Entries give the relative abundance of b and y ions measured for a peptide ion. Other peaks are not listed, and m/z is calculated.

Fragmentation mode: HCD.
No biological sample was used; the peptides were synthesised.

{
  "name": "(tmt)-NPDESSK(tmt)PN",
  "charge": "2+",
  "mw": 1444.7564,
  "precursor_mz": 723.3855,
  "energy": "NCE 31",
  "peakList": [[230.114, 120, "y2"], [344.213, 999, "b1"], [441.266, 50, "b2"], [551.783, 50, "y8++"], [556.293, 370, "b3"], [587.371, 50, "y3"], [608.832, 969, "b7++"], [657.359, 100, "b8++"], [674.403, 70, "y4"], [685.335, 160, "b4"], [761.435, 120, "y5"], [772.367, 30, "b5"], [859.399, 60, "b6"], [890.478, 220, "y6"], [1102.558, 420, "y8"]]
}

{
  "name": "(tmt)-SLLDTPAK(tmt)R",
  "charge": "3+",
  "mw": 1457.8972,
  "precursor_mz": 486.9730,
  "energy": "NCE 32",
  "peakList": [[175.119, 45, "y1"], [350.737, 30, "y4++"], [401.261, 999, "y5++"], [430.286, 30, "b2"], [543.370, 30, "b3"], [642.900, 45, "b8++"], [658.397, 530, "b4"], [759.445, 30, "b5"]]
}

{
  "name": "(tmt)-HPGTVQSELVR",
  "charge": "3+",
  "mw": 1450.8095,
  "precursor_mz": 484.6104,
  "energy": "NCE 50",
  "peakList": [[175.119, 280, "y1"], [184.118, 50, "b1++"], [232.645, 40, "b2++"], [261.155, 140, "b3++"], [274.187, 50, "y2"], [311.679, 20, "b4++"], [367.229, 999, "b1"], [387.271, 110, "y3"], [464.282, 10, "b2"], [516.314, 40, "y4"], [521.303, 60, "b3"], [603.346, 110, "y5"], [622.351, 40, "b4"], [731.405, 60, "y6"], [830.473, 20, "y7"]]
}

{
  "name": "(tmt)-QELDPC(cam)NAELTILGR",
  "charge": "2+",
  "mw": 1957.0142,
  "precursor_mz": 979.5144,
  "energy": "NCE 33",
  "peakList": [[175.119, 80, "y1"], [232.140, 50, "y2"], [345.224, 50, "y3"], [358.229, 210, "b1"], [458.309, 30, "y4"], [487.271, 260, "b2"], [559.356, 30, "y5"], [600.355, 130, "b3"], [672.440, 70, "y6"], [715.382, 999, "b4"], [801.483, 20, "y7"], [872.520, 20, "y8"], [972.466, 20, "b6"], [986.563, 10, "y9"], [1086.509, 20, "b7"], [1157.546, 10, "b8"], [1243.646, 380, "y11"], [1286.588, 20, "b9"], [1358.673, 30, "y12"], [1471.757, 20, "y13"], [1600.800, 10, "y14"]]
}

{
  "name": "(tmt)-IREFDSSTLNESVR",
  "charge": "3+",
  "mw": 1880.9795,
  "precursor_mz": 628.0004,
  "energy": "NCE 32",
  "peakList": [[175.119, 182, "y1"], [361.219, 182, "y3"], [445.750, 999, "b5++"], [583.306, 182, "b8++"], [604.305, 272, "y5"], [639.848, 182, "b9++"], [696.870, 182, "b10++"], [717.389, 182, "y6"], [761.391, 272, "b11++"], [804.907, 182, "b12++"], [818.437, 91, "y7"], [992.501, 454, "y9"]]
}

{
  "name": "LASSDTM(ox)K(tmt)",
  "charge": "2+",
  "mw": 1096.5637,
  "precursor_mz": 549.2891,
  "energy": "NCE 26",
  "peakList": [[185.128, 519, "b2"], [272.160, 250, "b3"], [370.197, 220, "y4++"], [376.276, 519, "y1"], [413.713, 190, "y5++"], [457.229, 999, "y6++"], [474.219, 180, "b5"], [492.747, 290, "y7++"], [523.311, 460, "y2"], [575.267, 40, "b6"], [624.359, 539, "y3"], [739.386, 390, "y4"], [826.418, 350, "y5"], [913.450, 480, "y6"], [984.487, 60, "y7"]]
}

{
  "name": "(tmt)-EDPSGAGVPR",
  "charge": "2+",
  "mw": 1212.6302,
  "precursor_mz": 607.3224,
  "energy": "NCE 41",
  "peakList": [[175.119, 130, "y1"], [272.172, 240, "y2"], [359.213, 210, "b1"], [371.240, 10, "y3"], [428.262, 30, "y4"], [474.240, 999, "b2"], [499.299, 20, "y5"], [556.320, 30, "y6"], [643.352, 30, "y7"], [658.325, 20, "b4"], [715.346, 90, "b5"], [740.405, 769, "y8"], [786.383, 40, "b6"], [843.405, 200, "b7"], [855.432, 30, "y9"], [942.473, 40, "b8"]]
}

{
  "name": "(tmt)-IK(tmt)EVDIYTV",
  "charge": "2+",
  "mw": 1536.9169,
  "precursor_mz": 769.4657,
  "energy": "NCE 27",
  "peakList": [[219.134, 90, "y2"], [343.254, 30, "b1"], [382.197, 30, "y3"], [464.815, 70, "b4++"], [522.329, 759, "b5++"], [578.871, 509, "b6++"], [660.402, 999, "b7++"], [710.926, 759, "b8++"], [829.555, 10, "b3"], [928.623, 20, "b4"], [1043.650, 50, "b5"], [1156.734, 80, "b6"], [1195.677, 20, "y8"], [1319.797, 40, "b7"]]
}

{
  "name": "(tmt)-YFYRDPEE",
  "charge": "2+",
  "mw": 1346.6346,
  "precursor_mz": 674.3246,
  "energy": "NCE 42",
  "peakList": [[148.060, 80, "y1"], [277.103, 90, "y2"], [374.156, 450, "y3"], [393.234, 779, "b1"], [430.237, 330, "b4++"], [487.750, 959, "b5++"], [489.183, 130, "y4"], [540.302, 999, "b2"], [600.798, 50, "b7++"], [645.284, 80, "y5"], [703.365, 480, "b3"], [808.347, 110, "y6"], [859.466, 40, "b4"], [955.416, 190, "y7"]]
}

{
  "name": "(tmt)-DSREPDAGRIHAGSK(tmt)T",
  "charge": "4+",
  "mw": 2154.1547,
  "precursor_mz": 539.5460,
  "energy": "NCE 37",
  "peakList": [[120.066, 31, "y1"], [294.669, 154, "b3++"], [345.197, 784, "b1"], [359.190, 261, "b4++"], [405.209, 46, "b9+++"], [415.240, 31, "y6++"], [432.229, 15, "b2"], [465.230, 538, "b6++"], [471.782, 31, "y7++"], [477.323, 31, "y2"], [480.270, 77, "y12+++"], [488.590, 31, "b11+++"], [564.355, 31, "y3"], [578.343, 46, "y9++"], [604.329, 999, "y15+++"], [613.862, 707, "y10++"], [621.377, 154, "y4"], [671.375, 77, "y11++"], [692.414, 169, "y5"], [719.902, 384, "y12++"], [784.423, 92, "y13++"], [829.473, 46, "y6"]]
}

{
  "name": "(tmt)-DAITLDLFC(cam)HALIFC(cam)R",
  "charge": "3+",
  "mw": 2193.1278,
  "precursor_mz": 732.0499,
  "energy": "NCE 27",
  "peakList": [[175.119, 80, "y1"], [335.150, 110, "y2"], [345.197, 50, "b1"], [416.234, 30, "b2"], [458.745, 460, "y7++"], [482.218, 340, "y3"], [529.318, 110, "b3"], [538.760, 320, "y8++"], [595.302, 300, "y4"], [612.294, 240, "y9++"], [630.366, 130, "b4"], [668.836, 829, "y10++"], [708.386, 999, "y5"], [743.882, 829, "b11++"], [779.423, 579, "y6"], [800.424, 460, "b12++"], [856.966, 350, "b13++"], [858.477, 759, "b6"], [916.482, 390, "y7"], [925.476, 40, "y15++"], [930.500, 60, "b14++"], [971.561, 290, "b7"], [1010.515, 30, "b15++"], [1076.513, 260, "y8"], [1118.630, 170, "b8"], [1223.581, 60, "y9"], [1278.660, 120, "b9"]]
}

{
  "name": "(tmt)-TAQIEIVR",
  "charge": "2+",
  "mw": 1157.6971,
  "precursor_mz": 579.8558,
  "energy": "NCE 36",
  "peakList": [[175.119, 689, "y1"], [274.187, 50, "y2"], [331.218, 190, "b1"], [387.271, 210, "y3"], [402.255, 90, "b2"], [516.314, 40, "y4"], [530.314, 430, "b3"], [629.398, 50, "y5"], [643.398, 290, "b4"], [757.457, 80, "y6"], [772.440, 999, "b5"], [828.494, 290, "y7"], [885.524, 400, "b6"]]
}

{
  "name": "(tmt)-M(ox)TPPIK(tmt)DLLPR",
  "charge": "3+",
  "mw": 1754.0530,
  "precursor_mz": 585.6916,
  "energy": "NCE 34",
  "peakList": [[175.119, 110, "y1"], [272.172, 150, "y2"], [377.206, 68, "b1"], [385.256, 27, "y3"], [478.253, 68, "b2"], [485.816, 27, "y6++"], [498.340, 848, "y4"], [571.854, 27, "b6++"], [590.884, 55, "y8++"], [613.367, 41, "y5"], [629.367, 630, "b7++"], [639.411, 999, "y9++"], [685.910, 137, "b8++"], [689.935, 233, "y10++"], [742.452, 150, "b9++"], [790.978, 27, "b10++"], [970.625, 14, "y6"]]
}